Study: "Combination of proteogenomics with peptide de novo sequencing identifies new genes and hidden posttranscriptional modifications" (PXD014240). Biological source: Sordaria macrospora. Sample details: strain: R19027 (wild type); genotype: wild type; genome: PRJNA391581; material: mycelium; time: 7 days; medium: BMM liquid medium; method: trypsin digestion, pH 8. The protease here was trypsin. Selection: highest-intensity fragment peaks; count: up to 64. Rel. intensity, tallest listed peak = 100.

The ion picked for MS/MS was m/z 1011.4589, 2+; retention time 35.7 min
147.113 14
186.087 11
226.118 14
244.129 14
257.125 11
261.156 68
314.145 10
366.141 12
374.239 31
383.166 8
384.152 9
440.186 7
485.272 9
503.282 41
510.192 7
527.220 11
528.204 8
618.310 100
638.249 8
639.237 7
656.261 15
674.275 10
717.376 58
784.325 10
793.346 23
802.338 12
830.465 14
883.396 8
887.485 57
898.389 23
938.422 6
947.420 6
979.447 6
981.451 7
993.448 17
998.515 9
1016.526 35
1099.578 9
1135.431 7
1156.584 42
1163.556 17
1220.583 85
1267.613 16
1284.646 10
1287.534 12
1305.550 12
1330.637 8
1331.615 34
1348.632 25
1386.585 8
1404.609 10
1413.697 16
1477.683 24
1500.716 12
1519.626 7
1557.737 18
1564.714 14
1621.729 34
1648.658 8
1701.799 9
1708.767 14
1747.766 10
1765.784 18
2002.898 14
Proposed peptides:
1. AGQGSGSEQGM(+15.99)EGLVDEINK [0.99]
PTMs: oxidation on M11
Chemical formula: C80H132N24O35S
Error: +1.2 ppm
Explained intensity: 85%
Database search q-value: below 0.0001
Species: Sordaria macrospora
Precursor neutral mass: 2020.903 Da
Order not shown by the fragments: A1-G2
Fragment matches:
147.113,y1
186.087,GQ internal
244.129,y2-NH3
257.125,b3
261.156,y2
314.145,b4
374.239,y3
383.166,b5-H2O
384.152,b5-NH3
440.186,b6-H2O
485.272,y4-H2O
503.282,y4
527.220,b7-H2O
528.204,b7-NH3
618.310,y5
656.261,b8-H2O
674.275,b8
717.376,y6
784.325,b9-H2O
802.338,b9
830.465,y7
883.396,y17++
887.485,y8
938.422,y18-H2O++
947.420,y18++
998.515,y9-H2O
1016.526,y9
1135.431,b12
1156.584,y11-CH4SO
1163.556,y10
1220.583,y11
1284.646,y12-CH4SO
1287.534,b14-H2O
1305.550,b14
1330.637,y12-H2O
1331.615,y12-NH3
1348.632,y12
1386.585,b15-H2O
1404.609,b15
1477.683,y13
1500.716,y14-CH4SO
1519.626,b16
1557.737,y15-CH4SO
1564.714,y14
1621.729,y15
1648.658,b17
1701.799,y17-CH4SO
1708.767,y16
1747.766,y17-H2O
1765.784,y17